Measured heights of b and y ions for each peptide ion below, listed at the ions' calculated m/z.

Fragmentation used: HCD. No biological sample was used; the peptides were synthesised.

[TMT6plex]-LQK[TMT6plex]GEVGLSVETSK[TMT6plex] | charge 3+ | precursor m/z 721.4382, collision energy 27
232.1575 | 10 y2++; 343.2543 | 140 b1;
376.2757 | 220 y1; 414.7890 | 100 b3++;
443.2997 | 50 b4++; 463.3078 | 310 y2;
471.3128 | 60 b2; 507.8210 | 569 b5++;
557.3552 | 589 b6++; 564.3555 | 569 y3;
574.8398 | 30 y9++; 585.8660 | 440 b7++;
642.4080 | 999 b8++; 685.9240 | 899 b9++;
693.3980 | 679 y4; 735.4583 | 599 b10++;
792.4664 | 240 y5; 799.9796 | 539 b11++;
846.5009 | 50 y12++; 850.5034 | 160 b12++;
879.4985 | 320 y6; 894.0194 | 40 b13++;
910.5301 | 130 y13++; 992.5825 | 40 y7;
1049.6040 | 140 y8; 1148.6724 | 50 y9;
1283.8087 | 20 b8; 1334.7365 | 20 y11

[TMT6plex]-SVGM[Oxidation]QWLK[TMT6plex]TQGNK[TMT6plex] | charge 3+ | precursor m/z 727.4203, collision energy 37
317.2022 | 699 b1; 376.2757 | 999 y1;
416.2707 | 400 b2; 473.2921 | 300 b3;
490.3187 | 200 y2; 547.3401 | 599 y3;
567.3558 | 400 y6++; 623.8978 | 300 y7++;
675.3987 | 500 y4; 702.9073 | 100 b8++;
716.9374 | 300 y8++; 748.3861 | 100 b5;
776.4464 | 699 y5; 780.9667 | 200 y9++;
1133.7042 | 100 y6

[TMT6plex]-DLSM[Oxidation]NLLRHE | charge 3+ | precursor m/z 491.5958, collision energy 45
148.0604 | 110 y1; 277.6559 | 10 y4++;
285.1194 | 340 y2; 334.1979 | 10 y5++;
345.1971 | 999 b1; 391.2194 | 10 y6++;
441.2205 | 170 y3; 458.2812 | 569 b2;
508.2531 | 30 y8++; 545.3132 | 549 b3;
554.3045 | 370 y4; 667.3886 | 100 y5;
692.3486 | 70 b4; 781.4315 | 80 y6;
806.3916 | 30 b5

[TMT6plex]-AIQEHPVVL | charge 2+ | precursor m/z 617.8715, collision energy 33
231.1703 | 100 y2; 301.2073 | 20 b1;
404.7294 | 999 b5++; 414.2914 | 40 b2;
427.2915 | 220 y4; 453.2558 | 350 b6++;
502.7899 | 969 b7++; 542.3500 | 70 b3;
552.3242 | 470 b8++; 564.3504 | 10 y5;
671.3926 | 370 b4; 808.4515 | 460 b5

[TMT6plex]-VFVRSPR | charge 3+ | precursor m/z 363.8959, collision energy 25
136.5895 | 20 y2++; 175.1190 | 450 y1;
180.1055 | 40 y3++; 258.1561 | 30 y4++;
272.1717 | 220 y2; 307.6903 | 50 y5++;
329.2386 | 490 b1; 359.2037 | 490 y3;
366.2419 | 320 b4++; 381.2245 | 180 y6++;
409.7579 | 260 b5++; 458.2843 | 90 b6++;
476.3070 | 999 b2; 575.3754 | 170 b3;
761.4417 | 20 y6

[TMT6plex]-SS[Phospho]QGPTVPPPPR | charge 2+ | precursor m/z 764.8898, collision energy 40
175.1190 | 260 y1; 272.1717 | 90 y2;
317.2022 | 240 b1; 369.2245 | 230 y3;
466.2773 | 270 y4; 484.2006 | 30 b2;
563.3300 | 999 y5; 662.3984 | 70 y6;
669.2806 | 60 b4; 860.4988 | 120 y8;
867.3811 | 20 b6; 917.5203 | 180 y9;
966.4495 | 30 b7; 1045.5789 | 70 y10

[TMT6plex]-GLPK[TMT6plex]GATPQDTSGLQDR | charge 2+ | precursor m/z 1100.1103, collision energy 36
175.1190 | 569 y1; 287.1917 | 270 b1;
290.1459 | 20 y2; 400.2757 | 500 b2;
418.2045 | 50 y3; 497.3285 | 30 b3;
531.2885 | 30 y4; 588.3100 | 70 y5;
654.9056 | 20 b9++; 675.3420 | 70 y6;
712.4191 | 120 b10++; 762.9429 | 20 b11++;
776.3897 | 999 y7; 806.4590 | 20 b12++;
834.9697 | 80 b13++; 851.9497 | 30 y14++;
854.5864 | 210 b4; 900.4761 | 849 y15++;
911.6078 | 90 b5; 955.5410 | 30 b15++;
957.0181 | 100 y16++; 982.6450 | 180 b6;
1013.0545 | 160 b16++; 1083.6926 | 260 b7;
1116.5280 | 360 y10; 1217.5757 | 100 y11;
1288.6128 | 70 y12; 1308.8040 | 40 b9;
1345.6343 | 180 y13; 1423.8309 | 310 b10;
1799.9449 | 140 y15

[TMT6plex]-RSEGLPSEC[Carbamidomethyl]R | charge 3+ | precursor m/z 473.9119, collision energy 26
175.1190 | 50 y1; 237.1553 | 20 b2++;
301.6766 | 120 b3++; 324.6421 | 300 y5++;
330.1873 | 60 b4++; 335.1496 | 460 y2;
386.7294 | 220 b5++; 435.2558 | 30 b6++;
478.7718 | 90 b7++; 543.2931 | 999 b8++;
551.2242 | 70 y4; 623.3084 | 120 b9++;
648.2770 | 290 y5; 772.4515 | 60 b5;
818.3825 | 50 y7; 947.4251 | 10 y8

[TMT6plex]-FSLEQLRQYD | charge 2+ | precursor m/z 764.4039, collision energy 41
134.0448 | 80 y1; 297.1081 | 70 y2;
377.2386 | 390 b1; 425.1667 | 20 y3;
464.2707 | 589 b2; 552.3242 | 230 b7++;
577.3547 | 599 b3; 581.2678 | 110 y4;
616.3535 | 60 b8++; 694.3519 | 100 y5;
697.8851 | 20 b9++; 706.3973 | 999 b4;
822.4105 | 200 y6; 834.4559 | 679 b5;
947.5400 | 220 b6; 951.4531 | 80 y7;
1064.5371 | 80 y8; 1103.6411 | 20 b7;
1151.5691 | 210 y9